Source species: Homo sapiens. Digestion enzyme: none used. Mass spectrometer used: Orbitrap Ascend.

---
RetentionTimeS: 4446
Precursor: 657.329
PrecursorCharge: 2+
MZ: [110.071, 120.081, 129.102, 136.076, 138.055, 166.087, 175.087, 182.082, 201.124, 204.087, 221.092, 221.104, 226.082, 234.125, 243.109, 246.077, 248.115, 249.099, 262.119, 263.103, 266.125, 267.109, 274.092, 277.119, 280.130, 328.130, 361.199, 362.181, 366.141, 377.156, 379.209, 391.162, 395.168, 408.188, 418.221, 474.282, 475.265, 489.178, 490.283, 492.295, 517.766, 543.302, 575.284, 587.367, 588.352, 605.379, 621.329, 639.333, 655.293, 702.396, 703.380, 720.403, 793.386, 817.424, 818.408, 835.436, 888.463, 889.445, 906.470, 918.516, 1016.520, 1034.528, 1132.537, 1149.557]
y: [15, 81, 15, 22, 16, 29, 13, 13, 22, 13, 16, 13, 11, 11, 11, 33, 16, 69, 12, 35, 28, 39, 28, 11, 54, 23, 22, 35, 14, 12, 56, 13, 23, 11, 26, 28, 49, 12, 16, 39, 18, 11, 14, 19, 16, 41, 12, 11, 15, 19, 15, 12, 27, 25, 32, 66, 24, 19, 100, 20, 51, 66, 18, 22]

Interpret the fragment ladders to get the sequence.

Charge 2+ and m/z 657.329 put the neutral mass of the precursor at 1312.643 Da.

y series, C-terminal end first, starting from the mass of water plus a proton (19.018):
y1 166.087: +147.069 = F
y2 280.130: +114.043 = N
y3 408.188: +128.058 = Q
From the last y ion up to MH+: 905.46 = a gap, left open

b ions in order from the N-terminus, measured from a proton (1.007):
b2 266.125: +265.118 = possibly H + Q (order not shown)
b3 379.209: +113.084 = L/I
b4 492.295: +113.086 = L/I
b5 605.379: +113.084 = L/I
b6 720.403: +115.024 = D
b7 835.436: +115.033 = D
b8 906.470: +71.034 = A
b9 1034.528: +128.058 = Q
MH+ minus water minus the last b ion: 261.11 = possibly F + N (order not shown)

Result: {265.118}LLLDDAQNF, incomplete where a mass is shown. Mass does not tell L from I, so L stands for either.

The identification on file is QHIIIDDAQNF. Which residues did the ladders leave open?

QH weighs 265.117, for the gap of 265.118.
The peptide's calculated mass is 1312.641 Da.

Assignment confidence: confident
Ion assignments:
y(1): 166.087
y(2): 280.130
y(3): 408.188
b(2): 266.125
b(3): 379.209
b(4): 492.295
b(5): 605.379
b(6): 720.403
b(7): 835.436
b(7)++: 418.221
b(8): 906.470
b(9): 1034.528
b(9)++: 517.766
y(2)-H2O: 262.119
y(2)-NH3: 263.103
y(3)-NH3: 391.162
b(2)-H2O: 248.115
b(2)-NH3: 249.099
b(3)-H2O: 361.199
b(3)-NH3: 362.181
b(4)-H2O: 474.282
b(4)-NH3: 475.265
b(5)-H2O: 587.367
b(5)-NH3: 588.352
b(6)-H2O: 702.396
b(6)-NH3: 703.380
b(7)-H2O: 817.424
b(7)-NH3: 818.408
b(8)-H2O: 888.463
b(8)-NH3: 889.445
b(9)-H2O: 1016.520
int. QN: 243.109
immonium H: 110.071
immonium F: 120.081